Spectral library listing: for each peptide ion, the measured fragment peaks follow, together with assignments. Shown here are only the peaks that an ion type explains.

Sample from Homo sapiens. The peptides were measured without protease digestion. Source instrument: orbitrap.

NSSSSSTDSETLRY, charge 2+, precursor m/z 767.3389
136.0760:9.0 "Y immonium",
174.0879:28.6 "a2",
202.0823:51.4 "b2",
271.1041:9.7 "b3-18",
289.1148:7.5 "b3",
552.3159:13.3 "y4",
681.3536:9.4 "y5",
883.4148:23.7 "y7",
984.4635:24.4 "y8",
1071.4998:62.9 "y9",
1158.5332:54.4 "y10",
1245.5587:100.0 "y11",
1332.5858:69.8 "y12"
Certainty: 99%

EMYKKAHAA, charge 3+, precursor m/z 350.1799
84.0449:9.0 "E-18 immonium",
84.0813:13.5 "K-17 immonium",
90.0554:11.0 "y1",
104.0532:4.2 "M immonium",
110.0715:10.6 "H immonium",
136.0757:32.8 "Y immonium",
161.0920:11.9 "y2",
209.1031:5.5 "internal AH",
292.1650:4.3 "internal YK",
337.1971:4.5 "internal KAH",
465.2931:7.6 "internal KKAH",
497.2827:10.0 "y5",
608.3521:5.6 "y6-17",
625.3768:12.1 "y6",
788.4340:25.3 "y7",
870.4273:100.0 "b7-18",
919.4795:7.5 "y8",
941.4653:15.2 "b8-18",
959.4758:23.5 "b8"
Certainty: 99%

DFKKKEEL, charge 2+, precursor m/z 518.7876
84.0812:3.9 "K-17 immonium",
86.0969:8.7 "L/I immonium",
120.0810:2.2 "F immonium",
132.1019:7.8 "y1",
235.1076:11.5 "a2",
243.1337:3.5 "y2-18",
444.2347:1.8 "b7-18^2",
444.7292:1.8 "b7-17^2",
646.3762:12.4 "y5",
774.4725:18.6 "y6",
903.5281:3.9 "y7-18",
905.4818:16.4 "b7",
921.5384:44.2 "y7",
1036.5674:100.0 "prec"
Certainty: 98%